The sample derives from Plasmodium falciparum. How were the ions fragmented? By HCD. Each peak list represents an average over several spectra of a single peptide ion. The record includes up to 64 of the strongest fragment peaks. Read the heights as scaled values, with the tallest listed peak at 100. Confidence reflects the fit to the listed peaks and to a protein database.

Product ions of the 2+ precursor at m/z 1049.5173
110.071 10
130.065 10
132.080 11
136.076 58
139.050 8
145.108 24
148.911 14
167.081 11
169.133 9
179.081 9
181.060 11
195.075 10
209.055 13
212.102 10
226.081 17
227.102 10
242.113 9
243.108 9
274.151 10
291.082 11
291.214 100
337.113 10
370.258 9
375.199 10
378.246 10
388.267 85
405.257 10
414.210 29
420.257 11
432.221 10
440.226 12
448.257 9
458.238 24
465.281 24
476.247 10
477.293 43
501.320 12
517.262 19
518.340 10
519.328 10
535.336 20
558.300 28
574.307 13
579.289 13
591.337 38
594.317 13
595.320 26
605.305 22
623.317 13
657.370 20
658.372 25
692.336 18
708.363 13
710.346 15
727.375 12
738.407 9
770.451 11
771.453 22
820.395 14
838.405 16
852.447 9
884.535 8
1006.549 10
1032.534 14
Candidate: [iTRAQ4plex]-ETTFSQFFNNFNWK[iTRAQ4plex]
Posterior probability: 99%
Alternative assignments: none in contention
Mods: an iTRAQ 4-plex tag on the N-terminus and an iTRAQ 4-plex tag on K14
Theoretical neutral mass: 2097.0200 Da
Peaks accounted for: y1 = 291.214; y2 = 477.293; y3 = 591.337; y4 = 738.407; y5 = 852.447; b1 = 274.151; b2 = 375.199; b3 = 476.247; b4 = 623.317; b5 = 710.346; b6 = 838.405; y3-NH3 = 574.307; b3-H2O = 458.238; b4-H2O = 605.305; b5-H2O = 692.336; b6-H2O = 820.395; a4 = 595.320; tag ion = 145.108